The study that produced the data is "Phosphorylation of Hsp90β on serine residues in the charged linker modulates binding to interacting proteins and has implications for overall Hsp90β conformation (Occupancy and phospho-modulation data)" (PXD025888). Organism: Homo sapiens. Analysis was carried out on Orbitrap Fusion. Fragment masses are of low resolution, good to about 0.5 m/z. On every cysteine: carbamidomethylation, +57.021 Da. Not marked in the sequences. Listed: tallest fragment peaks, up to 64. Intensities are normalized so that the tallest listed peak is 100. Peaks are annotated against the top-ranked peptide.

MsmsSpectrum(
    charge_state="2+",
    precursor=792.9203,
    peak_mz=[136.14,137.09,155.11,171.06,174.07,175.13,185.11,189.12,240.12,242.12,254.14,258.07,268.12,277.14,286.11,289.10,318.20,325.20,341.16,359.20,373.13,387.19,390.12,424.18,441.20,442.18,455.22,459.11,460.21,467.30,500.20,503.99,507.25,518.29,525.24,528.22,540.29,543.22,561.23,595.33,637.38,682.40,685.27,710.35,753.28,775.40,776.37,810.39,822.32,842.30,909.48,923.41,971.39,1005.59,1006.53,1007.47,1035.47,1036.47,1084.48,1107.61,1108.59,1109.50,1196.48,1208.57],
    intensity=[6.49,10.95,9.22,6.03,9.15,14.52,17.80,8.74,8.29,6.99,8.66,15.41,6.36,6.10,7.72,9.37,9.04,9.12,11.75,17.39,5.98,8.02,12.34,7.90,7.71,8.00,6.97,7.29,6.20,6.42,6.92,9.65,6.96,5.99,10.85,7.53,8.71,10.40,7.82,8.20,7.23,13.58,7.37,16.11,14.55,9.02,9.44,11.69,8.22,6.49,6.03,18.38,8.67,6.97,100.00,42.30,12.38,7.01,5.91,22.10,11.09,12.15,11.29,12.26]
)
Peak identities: y1 +K[+8.0142] at 155.11; y2 +V at 254.14; y4 +NV at 467.30; y6 +GA at 595.33; y7 +S at 682.40; y8 +Q at 810.39; y9 +V at 909.48; y9^2 at 455.22; y10 +P at 1006.53; y10^2 at 503.99; y11 +T at 1107.61; y12 +T at 1208.57; b2 +SS at 175.13; b8 at 775.40; y1-H2O at 137.09; b3-H2O at 258.07; b4-H2O at 359.20; b6-H2O at 561.23; y10 M+1 at 1007.47; y11 M+1 at 1108.59
Interpretation: SSTTTTPVQSGANVVK[+8.0142] (high)
Mods: a heavy SILAC label on K16 | Formula: C59[13C]6H113N17[15N]2O26 | Calculated mass: 1583.8246 Da | Error: +0.9 ppm | From protein: Transcription factor Sp2 (SP2, Q02086) | Protein positions: 187-202 | Taxon: Homo sapiens